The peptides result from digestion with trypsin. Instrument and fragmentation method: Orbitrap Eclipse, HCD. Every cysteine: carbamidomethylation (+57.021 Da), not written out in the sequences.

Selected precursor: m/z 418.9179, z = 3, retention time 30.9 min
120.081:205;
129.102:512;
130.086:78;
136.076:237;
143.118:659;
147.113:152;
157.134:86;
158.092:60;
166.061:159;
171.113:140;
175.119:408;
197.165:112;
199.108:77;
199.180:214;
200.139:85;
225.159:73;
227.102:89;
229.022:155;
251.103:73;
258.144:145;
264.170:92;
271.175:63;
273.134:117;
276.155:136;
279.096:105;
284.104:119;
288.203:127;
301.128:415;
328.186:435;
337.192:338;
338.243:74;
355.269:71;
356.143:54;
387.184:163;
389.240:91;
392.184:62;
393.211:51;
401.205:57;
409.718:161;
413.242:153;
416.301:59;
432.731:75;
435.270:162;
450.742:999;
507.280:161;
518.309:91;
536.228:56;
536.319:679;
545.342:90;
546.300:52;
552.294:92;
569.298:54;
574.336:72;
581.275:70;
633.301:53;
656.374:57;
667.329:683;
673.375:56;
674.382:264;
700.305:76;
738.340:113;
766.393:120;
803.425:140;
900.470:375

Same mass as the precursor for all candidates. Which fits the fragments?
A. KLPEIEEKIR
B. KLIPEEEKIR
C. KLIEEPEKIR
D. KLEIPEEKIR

B
Matched b and y ion counts: 6 for A, 10 for B, 8 for C and 6 for D.

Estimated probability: 99%
Peak labels: 158.092 y1-NH3 | 175.119 y1 | 200.139 y3-NH3^2+ | 225.159 b2-NH3 | 264.170 y4-H2O^2+ | 271.175 y2-NH3 | 288.203 y2 | 338.243 b3-NH3 | 355.269 b3 | 356.143 int. PEE | 387.184 int. EEK | 393.211 y6-H2O^2+ | 413.242 parent-NH3^3+ | 416.301 y3 | 450.742 y7^2+ | 507.280 y8^2+ | 545.342 y4 | 656.374 y5-H2O | 674.382 y5 | 803.425 y6 | 900.470 y7